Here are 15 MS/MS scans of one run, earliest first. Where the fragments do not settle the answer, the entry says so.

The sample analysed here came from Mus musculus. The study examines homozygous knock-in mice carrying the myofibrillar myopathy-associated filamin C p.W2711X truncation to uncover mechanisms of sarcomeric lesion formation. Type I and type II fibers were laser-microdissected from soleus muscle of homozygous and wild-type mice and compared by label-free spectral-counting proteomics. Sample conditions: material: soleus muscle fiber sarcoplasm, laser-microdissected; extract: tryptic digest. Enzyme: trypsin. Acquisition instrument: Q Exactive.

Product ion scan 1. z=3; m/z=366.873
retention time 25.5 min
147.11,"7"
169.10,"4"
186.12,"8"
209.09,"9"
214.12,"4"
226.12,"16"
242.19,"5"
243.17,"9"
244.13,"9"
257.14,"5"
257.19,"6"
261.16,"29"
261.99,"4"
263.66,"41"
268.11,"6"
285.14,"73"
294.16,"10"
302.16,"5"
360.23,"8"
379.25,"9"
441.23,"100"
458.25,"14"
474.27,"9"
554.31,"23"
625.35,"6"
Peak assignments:
ion	m/z
y1+	147.11
y2+	261.16
y3+	360.23
y4+	474.27
b2+	285.14
b3+	441.23
b4+	554.31
b5+	625.35
y2-NH3+	244.13
a2+	257.14
int. NV-CO	186.12
int. NV	214.12
int. HK(+27.99)	294.16
Rank 1: FHK(+27.99)IANVNK (good, 90%)

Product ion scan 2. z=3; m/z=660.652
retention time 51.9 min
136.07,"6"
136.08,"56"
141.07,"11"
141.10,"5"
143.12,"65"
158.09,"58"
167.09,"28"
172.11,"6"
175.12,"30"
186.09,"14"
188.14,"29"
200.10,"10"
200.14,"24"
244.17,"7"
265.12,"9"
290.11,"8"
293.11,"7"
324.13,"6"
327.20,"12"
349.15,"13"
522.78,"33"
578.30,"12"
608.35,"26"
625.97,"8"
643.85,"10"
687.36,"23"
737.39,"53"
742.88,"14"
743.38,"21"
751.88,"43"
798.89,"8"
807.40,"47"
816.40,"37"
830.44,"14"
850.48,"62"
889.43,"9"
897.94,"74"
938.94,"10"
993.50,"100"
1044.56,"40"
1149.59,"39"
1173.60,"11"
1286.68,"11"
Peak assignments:
ion	m/z
y1+	175.12
y7+	1044.56
y7++	522.78
y8+	1173.60
y9+	1286.68
y9++	643.85
y10++	687.36
y11++	751.88
y12++	816.40
y13++	897.94
b2+	186.09
b3+	349.15
y8-H2O++	578.30
y11-H2O++	742.88
y11-NH3++	743.38
y12-H2O++	807.40
y13-NH3++	889.43
a2+	158.09
int. YE-CO	265.12
int. YE	293.11
immonium Y	136.08
Rank 1: NAYEESLEHLETFK(+114.03)R (tentative, 60%); or other (tentative, 40%)

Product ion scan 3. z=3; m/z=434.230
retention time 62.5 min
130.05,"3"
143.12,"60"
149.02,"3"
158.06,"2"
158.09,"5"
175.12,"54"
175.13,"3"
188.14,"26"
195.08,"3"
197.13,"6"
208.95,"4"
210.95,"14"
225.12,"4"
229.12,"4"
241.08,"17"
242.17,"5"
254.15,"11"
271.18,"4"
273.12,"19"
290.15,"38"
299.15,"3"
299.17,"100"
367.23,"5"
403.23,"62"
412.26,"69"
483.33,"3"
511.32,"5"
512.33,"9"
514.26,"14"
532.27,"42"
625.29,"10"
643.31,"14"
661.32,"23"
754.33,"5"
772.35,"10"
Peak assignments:
ion	m/z
y1+	175.12
y2+	290.15
y3+	403.23
y4+	532.27
y5+	661.32
b2+	299.17
b3+	412.26
b4+	511.32
y1-NH3+	158.09
y2-NH3+	273.12
y4-H2O+	514.26
y5-H2O+	643.31
y6-H2O+	772.35
a1+	143.12
a2+	271.18
a4+	483.33
int. VE	229.12
Rank 1: (+57.02)-IQLVEEELDR (fair, 75%); or other (speculative, 25%)

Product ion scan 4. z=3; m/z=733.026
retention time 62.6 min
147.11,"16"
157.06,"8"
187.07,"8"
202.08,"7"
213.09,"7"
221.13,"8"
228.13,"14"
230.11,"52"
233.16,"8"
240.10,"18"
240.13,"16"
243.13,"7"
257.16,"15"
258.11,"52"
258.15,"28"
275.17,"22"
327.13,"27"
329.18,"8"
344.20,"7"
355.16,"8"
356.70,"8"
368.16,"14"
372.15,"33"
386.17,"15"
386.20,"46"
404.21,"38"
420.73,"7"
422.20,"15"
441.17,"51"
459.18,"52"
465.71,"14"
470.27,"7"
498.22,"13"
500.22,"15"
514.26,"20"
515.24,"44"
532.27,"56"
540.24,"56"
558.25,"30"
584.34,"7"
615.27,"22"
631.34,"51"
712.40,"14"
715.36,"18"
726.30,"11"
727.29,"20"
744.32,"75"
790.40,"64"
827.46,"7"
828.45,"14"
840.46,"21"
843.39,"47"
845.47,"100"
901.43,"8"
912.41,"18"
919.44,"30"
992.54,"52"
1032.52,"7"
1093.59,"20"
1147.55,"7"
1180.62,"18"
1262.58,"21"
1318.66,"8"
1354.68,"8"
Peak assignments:
ion	m/z
y1+	147.11
y2+	275.17
y3+	404.21
y4+	532.27
y5+	631.34
y7+	845.47
y8+	992.54
y9+	1093.59
y10+	1180.62
y12+	1354.68
b2+	258.11
b3+	372.15
b4+	459.18
b5+	558.25
b6+	615.27
b7+	744.32
b8+	843.39
y2-H2O+	257.16
y2-NH3+	258.15
y3-H2O+	386.20
y4-H2O+	514.26
y4-NH3+	515.24
y6-NH3+	715.36
y7-H2O+	827.46
y7-NH3+	828.45
b2-H2O+	240.10
b4-H2O+	441.17
b5-H2O+	540.24
b7-NH3+	727.29
b9-H2O+	912.41
a2+	230.11
int. GE	187.07
int. NS	202.08
int. VQ	228.13
int. TVQ	329.18
int. QEQ-H2O	368.16
int. QEQ	386.17
Rank 1: (+57.02)-AENSVGEVSSSTFLTVQEQK (fair, 65%); or AE(+57.02)NSVGEVSSSTFLTVQEQK (speculative, 5%); or other (speculative, 30%)
The peaks do not settle the modification site.

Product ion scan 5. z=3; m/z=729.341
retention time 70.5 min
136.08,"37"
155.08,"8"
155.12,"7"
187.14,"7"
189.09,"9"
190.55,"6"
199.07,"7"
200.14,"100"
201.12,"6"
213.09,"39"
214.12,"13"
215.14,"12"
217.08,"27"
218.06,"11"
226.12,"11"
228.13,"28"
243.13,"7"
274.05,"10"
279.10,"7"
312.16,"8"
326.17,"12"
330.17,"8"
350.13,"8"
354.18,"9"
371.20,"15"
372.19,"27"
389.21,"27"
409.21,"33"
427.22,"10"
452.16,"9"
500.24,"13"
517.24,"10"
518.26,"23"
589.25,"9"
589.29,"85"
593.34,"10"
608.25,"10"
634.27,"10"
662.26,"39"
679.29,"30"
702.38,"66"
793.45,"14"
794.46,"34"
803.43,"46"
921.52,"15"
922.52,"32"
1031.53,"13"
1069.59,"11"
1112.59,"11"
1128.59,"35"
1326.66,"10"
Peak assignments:
ion	m/z
y3+	389.21
y4+	518.26
y5+	589.29
y6+	702.38
y7+	803.43
y9+	1031.53
y10+	1128.59
b2+	228.13
b5+	608.25
b6+	679.29
y3-H2O+	371.20
y3-NH3+	372.19
y4-H2O+	500.24
y12-H2O+	1326.66
a2+	200.14
int. LT-CO	187.14
int. DT-CO	189.09
int. DT-H2O	199.07
int. PD	213.09
int. LT	215.14
int. DT	217.08
int. GC(+57.02)	218.06
int. YD	279.10
int. DLT-H2O	312.16
int. PDL	326.17
int. DLT	330.17
int. AYD	350.13
int. TPDL	427.22
int. GC(+57.02)YA	452.16
immonium Y	136.08
Rank 1: (+57.02)-GIGC(+57.02)YAYDTPDLTLAEQNK (fair, 65%); or other (speculative, 35%)

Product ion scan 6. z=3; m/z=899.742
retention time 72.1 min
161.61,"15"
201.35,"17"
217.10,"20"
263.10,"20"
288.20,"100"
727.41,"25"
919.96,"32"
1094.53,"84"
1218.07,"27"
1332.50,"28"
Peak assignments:
ion	m/z
y2+	288.20
y6+	727.41
y16++	919.96
y19++	1094.53
y21++	1218.07
b2+	263.10
Rank 1: FDSC(+57.02)SFDLEVH(+57.02)ESTGTTPNIDIR (speculative, 25%); or FDSC(+57.02)SFDLEVHE(+57.02)STGTTPNIDIR (speculative, 5%); or FDSC(+57.02)SFDLE(+57.02)VHESTGTTPNIDIR (speculative, 5%); or other (fair, 65%)
The peaks do not settle the modification site.

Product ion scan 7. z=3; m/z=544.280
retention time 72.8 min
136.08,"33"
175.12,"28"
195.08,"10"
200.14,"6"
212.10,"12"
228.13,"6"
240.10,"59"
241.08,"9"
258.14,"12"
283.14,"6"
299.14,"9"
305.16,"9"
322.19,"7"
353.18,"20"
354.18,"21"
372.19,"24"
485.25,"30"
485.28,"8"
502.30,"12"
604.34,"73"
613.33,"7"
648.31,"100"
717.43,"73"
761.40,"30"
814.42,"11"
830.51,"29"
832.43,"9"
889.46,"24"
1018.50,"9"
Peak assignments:
ion	m/z
y1+	175.12
y2+	322.19
y3+	485.25
y4+	648.31
y5+	761.40
y6+	832.43
y7+	889.46
y8+	1018.50
b2+	258.14
b3+	372.19
b5+	613.33
y2-NH3+	305.16
b3-H2O+	354.18
int. NL-CO	200.14
int. NL	228.13
immonium Y	136.08
Rank 1: (+57.02)-VTNLQEGAIYYFR (fair, 70%); or other (speculative, 30%)

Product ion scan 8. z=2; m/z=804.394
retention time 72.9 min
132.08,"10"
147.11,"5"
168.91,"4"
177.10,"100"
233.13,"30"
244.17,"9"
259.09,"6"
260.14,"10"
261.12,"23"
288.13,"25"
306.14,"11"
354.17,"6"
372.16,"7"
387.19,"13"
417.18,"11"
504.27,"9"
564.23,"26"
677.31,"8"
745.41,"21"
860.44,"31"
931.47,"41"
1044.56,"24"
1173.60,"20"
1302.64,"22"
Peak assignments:
ion	m/z
y1+	147.11
y4+	504.27
y6+	745.41
y7+	860.44
y8+	931.47
y9+	1044.56
y10+	1173.60
y11+	1302.64
b2+	306.14
b4+	564.23
b5+	677.31
y3-H2O+	387.19
b2-H2O+	288.13
b3-H2O+	417.18
a1+	177.10
int. EE	259.09
Rank 1: (+57.02)-FTEELADLQVEEK (fair, 70%); or other (speculative, 30%)

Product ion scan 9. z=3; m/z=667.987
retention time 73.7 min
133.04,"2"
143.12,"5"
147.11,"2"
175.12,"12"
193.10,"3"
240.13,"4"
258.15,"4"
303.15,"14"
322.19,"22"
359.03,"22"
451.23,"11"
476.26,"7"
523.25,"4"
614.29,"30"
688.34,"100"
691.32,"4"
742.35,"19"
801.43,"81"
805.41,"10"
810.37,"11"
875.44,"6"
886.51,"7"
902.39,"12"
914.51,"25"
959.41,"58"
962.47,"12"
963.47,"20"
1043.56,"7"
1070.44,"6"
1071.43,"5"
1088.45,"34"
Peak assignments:
ion	m/z
y1+	175.12
y2+	322.19
y3+	451.23
y4+	614.29
y5+	742.35
y6+	902.39
y7+	959.41
y8+	1088.45
b3+	476.26
b5+	688.34
b6+	801.43
b7+	914.51
b8+	1043.56
y8-H2O+	1070.44
y8-NH3+	1071.43
a1+	193.10
a7+	886.51
immonium C(cam)	133.04
Rank 1: (+57.02)-YRVPDLLEGC(+57.02)QYEFR (fair, 65%); or other (speculative, 35%)

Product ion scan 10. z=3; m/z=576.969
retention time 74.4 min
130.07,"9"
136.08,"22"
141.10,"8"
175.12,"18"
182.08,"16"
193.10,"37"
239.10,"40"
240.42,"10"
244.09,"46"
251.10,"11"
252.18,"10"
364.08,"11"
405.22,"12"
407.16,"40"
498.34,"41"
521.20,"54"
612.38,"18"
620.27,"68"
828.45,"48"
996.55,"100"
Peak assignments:
ion	m/z
y1+	175.12
y4+	498.34
y5+	612.38
y7+	828.45
y9+	996.55
b2+	244.09
b3+	407.16
b4+	521.20
b5+	620.27
immonium Y	136.08
Rank 1: (+57.02)-ADYNVLPASENPLLR (fair, 75%); or other (speculative, 25%)

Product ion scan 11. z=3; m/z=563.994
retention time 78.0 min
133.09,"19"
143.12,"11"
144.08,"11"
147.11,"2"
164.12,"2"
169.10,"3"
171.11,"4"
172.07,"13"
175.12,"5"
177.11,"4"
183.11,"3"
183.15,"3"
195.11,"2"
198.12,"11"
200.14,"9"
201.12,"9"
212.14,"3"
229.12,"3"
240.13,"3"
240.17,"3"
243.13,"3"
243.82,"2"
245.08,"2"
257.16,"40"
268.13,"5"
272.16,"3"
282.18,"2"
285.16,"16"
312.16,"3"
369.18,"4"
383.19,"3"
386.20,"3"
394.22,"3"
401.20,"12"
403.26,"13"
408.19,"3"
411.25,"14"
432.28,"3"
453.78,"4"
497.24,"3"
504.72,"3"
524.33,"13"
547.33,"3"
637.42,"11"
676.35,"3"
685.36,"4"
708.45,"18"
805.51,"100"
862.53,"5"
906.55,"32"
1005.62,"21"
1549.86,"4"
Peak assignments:
ion	m/z
y1+	175.12
y3+	411.25
y4+	524.33
y5+	637.42
y6+	708.45
y7+	805.51
y7++	403.26
y8+	906.55
y8++	453.78
y9+	1005.62
b1+	172.07
b2+	285.16
b3+	386.20
b6+	685.36
y3-NH3+	394.22
b2-NH3+	268.13
b3-NH3+	369.18
a1+	144.08
a2+	257.16
int. GL-CO	143.12
int. PA	169.10
int. GL	171.11
int. VT-H2O	183.11
int. VT	201.12
int. EV	229.12
int. LE	243.13
int. LTG	272.16
int. PAL	282.18
int. TGLE	401.20
Rank 1: (+57.02)-NLTGLEVTPALLHVR (good, 85%); or other (speculative, 15%)
Protein: Nebulin (Neb, A0A571BF58); Residues: 6708-6722; Organism: Mus musculus

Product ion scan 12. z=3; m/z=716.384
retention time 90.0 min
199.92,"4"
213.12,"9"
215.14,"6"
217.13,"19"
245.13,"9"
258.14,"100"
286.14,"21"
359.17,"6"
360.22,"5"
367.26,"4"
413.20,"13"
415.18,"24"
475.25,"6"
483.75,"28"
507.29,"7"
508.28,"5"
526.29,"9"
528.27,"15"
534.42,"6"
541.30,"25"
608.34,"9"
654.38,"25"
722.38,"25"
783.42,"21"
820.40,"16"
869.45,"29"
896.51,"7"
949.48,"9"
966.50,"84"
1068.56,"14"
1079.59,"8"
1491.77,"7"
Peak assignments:
ion	m/z
y3+	360.22
y4+	507.29
y5+	608.34
y6+	722.38
y7+	869.45
y8+	966.50
y8++	483.75
y9+	1079.59
y13+	1491.77
b2+	286.14
b3+	415.18
b4+	528.27
b9+	1068.56
y8-NH3+	949.48
a2+	258.14
int. PF-CO	217.13
int. PF	245.13
int. PFN	359.17
int. PSVE	413.20
int. PSVEL	526.29
Rank 1: (+57.02)-DIEIKPSVELPFNTFNVK (fair, 70%); or other (speculative, 30%)

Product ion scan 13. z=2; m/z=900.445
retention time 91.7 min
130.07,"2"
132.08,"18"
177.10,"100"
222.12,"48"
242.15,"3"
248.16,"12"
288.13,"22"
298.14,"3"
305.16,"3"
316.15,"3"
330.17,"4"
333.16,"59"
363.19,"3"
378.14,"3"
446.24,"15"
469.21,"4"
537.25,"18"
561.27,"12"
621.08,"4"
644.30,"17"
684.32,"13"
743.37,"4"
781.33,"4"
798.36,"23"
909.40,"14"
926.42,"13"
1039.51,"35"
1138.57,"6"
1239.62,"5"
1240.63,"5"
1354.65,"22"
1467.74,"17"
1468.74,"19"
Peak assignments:
ion	m/z
y2+	248.16
y3+	363.19
y5+	537.25
y6+	684.32
y7+	798.36
y8+	926.42
y9+	1039.51
y10+	1138.57
y11+	1239.62
y12+	1354.65
y13+	1467.74
b2+	333.16
b3+	446.24
b4+	561.27
y7-NH3+	781.33
y8-NH3+	909.40
b5-H2O+	644.30
b6-H2O+	743.37
a1+	177.10
a2+	305.16
int. QL	242.15
int. DTV-H2O	298.14
int. DTV	316.15
int. LDT	330.17
y11+ 13C	1240.63
y13+ 13C	1468.74
Rank 1: (+57.02)-FQLDTVLQNFSSDTK (fair, 70%); or other (speculative, 30%)

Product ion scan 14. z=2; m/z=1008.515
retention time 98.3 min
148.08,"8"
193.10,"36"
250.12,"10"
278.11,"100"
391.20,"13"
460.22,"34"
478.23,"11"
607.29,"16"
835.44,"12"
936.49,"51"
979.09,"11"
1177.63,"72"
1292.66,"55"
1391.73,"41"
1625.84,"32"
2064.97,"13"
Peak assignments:
ion	m/z
y7+	835.44
y8+	936.49
y11+	1177.63
y12+	1292.66
y13+	1391.73
y15+	1625.84
b2+	278.11
b3+	391.20
b4+	478.23
b4-H2O+	460.22
b5-H2O+	607.29
a1+	193.10
a2+	250.12
Rank 1: (+57.02)-YGISFVDGLATFQISNAR (tentative, 40%); or other (tentative, 60%)

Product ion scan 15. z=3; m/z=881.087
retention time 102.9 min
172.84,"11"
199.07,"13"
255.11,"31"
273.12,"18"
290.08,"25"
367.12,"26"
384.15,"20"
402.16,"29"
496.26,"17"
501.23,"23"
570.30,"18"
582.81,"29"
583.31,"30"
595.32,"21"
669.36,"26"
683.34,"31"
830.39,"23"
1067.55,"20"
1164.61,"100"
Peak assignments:
ion	m/z
y3+	496.26
y4+	595.32
y8+	1067.55
y9+	1164.61
y9++	582.81
b2+	273.12
b3+	402.16
b4+	501.23
b7+	830.39
b2-H2O+	255.11
b3-H2O+	384.15
b6-H2O+	683.34
int. EC(+57.02)	290.08
int. PPFEV	570.30
int. PPFEVV	669.36
y9++ 13C	583.31
Rank 1: (+57.02)-NTEVSLEC(+57.02)ELSGTPPFEVVWYK (tentative, 40%); or other (tentative, 60%)